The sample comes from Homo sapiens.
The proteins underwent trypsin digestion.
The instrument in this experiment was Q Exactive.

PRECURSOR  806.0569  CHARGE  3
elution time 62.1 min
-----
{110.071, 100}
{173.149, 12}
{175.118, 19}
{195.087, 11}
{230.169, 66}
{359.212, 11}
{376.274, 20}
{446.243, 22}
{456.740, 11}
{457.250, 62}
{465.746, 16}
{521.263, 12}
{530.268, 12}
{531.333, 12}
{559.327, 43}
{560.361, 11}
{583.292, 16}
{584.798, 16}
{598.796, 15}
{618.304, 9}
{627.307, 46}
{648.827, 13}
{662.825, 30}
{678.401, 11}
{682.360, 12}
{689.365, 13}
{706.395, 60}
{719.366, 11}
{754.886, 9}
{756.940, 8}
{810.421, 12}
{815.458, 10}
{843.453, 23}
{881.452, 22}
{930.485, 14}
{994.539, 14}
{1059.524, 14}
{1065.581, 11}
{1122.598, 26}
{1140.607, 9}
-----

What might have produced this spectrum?
[+229.1629]-ESLFHSEHGALAQVGS[+79.9663]PGAGR
Assignment confidence: almost certain, 99%

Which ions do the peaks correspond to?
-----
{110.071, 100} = immonium H
{173.149, 12} = ?
{175.118, 19} = y1+
{195.087, 11} = internal-HG
{230.169, 66} = intact tag
{359.212, 11} = b1+
{376.274, 20} = ?
{446.243, 22} = b2+
{456.740, 11} = b6-H2O++
{457.250, 62} = y5+
{465.746, 16} = b6++
{521.263, 12} = b7-H2O++
{530.268, 12} = b7++
{531.333, 12} = a3+
{559.327, 43} = b3+
{560.361, 11} = ?
{583.292, 16} = y7-H3PO4+
{584.798, 16} = ?
{598.796, 15} = b8++
{618.304, 9} = b9-H2O++
{627.307, 46} = b9++
{648.827, 13} = ?
{662.825, 30} = b10++
{678.401, 11} = a4+
{682.360, 12} = y8-H3PO4+
{689.365, 13} = ?
{706.395, 60} = b4+
{719.366, 11} = b11++
{754.886, 9} = b12++
{756.940, 8} = ?
{810.421, 12} = y9-H3PO4+
{815.458, 10} = a5+
{843.453, 23} = b5+
{881.452, 22} = y10-H3PO4+
{930.485, 14} = b6+
{994.539, 14} = y11-H3PO4+
{1059.524, 14} = b7+
{1065.581, 11} = y12-H3PO4+
{1122.598, 26} = y13-H3PO4+
{1140.607, 9} = ?
-----

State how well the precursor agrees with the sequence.
The error is -1.9 ppm relative to the theoretical m/z of 806.0585.